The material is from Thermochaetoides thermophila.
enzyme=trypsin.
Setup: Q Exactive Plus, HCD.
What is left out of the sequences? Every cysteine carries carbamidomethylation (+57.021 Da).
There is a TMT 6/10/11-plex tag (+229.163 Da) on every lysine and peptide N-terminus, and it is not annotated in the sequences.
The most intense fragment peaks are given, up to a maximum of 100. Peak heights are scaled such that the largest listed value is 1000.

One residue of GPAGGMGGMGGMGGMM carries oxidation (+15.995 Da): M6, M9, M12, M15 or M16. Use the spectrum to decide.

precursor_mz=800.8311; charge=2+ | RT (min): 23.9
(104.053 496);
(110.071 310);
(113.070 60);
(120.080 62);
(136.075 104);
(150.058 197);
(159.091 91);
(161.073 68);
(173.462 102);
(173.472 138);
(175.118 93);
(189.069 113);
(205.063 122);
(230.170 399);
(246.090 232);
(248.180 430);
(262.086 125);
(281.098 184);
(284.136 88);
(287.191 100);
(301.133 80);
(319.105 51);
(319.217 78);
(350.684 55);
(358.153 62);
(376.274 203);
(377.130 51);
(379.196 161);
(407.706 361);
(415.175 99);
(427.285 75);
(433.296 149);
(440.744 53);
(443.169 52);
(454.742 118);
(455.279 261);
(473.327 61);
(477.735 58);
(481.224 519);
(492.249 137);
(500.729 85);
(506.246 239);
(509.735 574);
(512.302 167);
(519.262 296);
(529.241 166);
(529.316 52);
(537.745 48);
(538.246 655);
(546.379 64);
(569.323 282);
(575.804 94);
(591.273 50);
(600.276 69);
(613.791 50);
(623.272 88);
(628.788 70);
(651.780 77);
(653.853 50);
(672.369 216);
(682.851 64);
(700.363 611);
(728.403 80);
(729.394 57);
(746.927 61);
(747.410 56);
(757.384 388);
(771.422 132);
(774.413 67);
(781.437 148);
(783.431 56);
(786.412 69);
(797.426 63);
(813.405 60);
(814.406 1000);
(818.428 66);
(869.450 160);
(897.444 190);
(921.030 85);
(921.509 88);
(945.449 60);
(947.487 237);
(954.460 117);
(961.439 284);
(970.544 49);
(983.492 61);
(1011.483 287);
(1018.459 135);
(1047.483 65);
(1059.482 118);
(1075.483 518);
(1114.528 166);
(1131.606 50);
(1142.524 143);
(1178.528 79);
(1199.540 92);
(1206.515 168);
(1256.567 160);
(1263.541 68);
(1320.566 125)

The observation of b6 at 700.363, b7 at 757.384 and b8 at 814.406 is consistent with M9 and inconsistent with M6. The evidence from b9 at 961.439, b10 at 1018.459 and b11 at 1075.483 fits M9 and not M12. Localization to M9 is in line with y2 at 281.098, b9 at 961.439 and b11 at 1075.483; localization to M15 is not. So it is M9: GPAGGMGGM(+15.99)GGMGGMM.

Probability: 99%
Assignments: imm M at 104.053 | y1 at 150.058 | tag ion at 230.170 | int(GGM) at 246.090 | int(GGM(+15.99)) at 262.086 | y2 at 281.098 | b1 at 287.191 | int(GGM(+15.99)G) at 319.105 | y4-H2O at 377.130 | a3 at 427.285 | b3 at 455.279 | b4 at 512.302 | b5 at 569.323 | a6 at 672.369 | b6 at 700.363 | a7 at 729.394 | b7 at 757.384 | a8 at 786.412 | b8 at 814.406 | b9-CH4SO at 897.444 | b10-CH4SO at 954.460 | b9 at 961.439 | b11-CH4SO at 1011.483 | b10 at 1018.459 | a11 at 1047.483 | b11 at 1075.483 | b12-CH4SO at 1142.524 | a12 at 1178.528 | b13-CH4SO at 1199.540 | b12 at 1206.515 | b14-CH4SO at 1256.567 | b13 at 1263.541 | b14 at 1320.566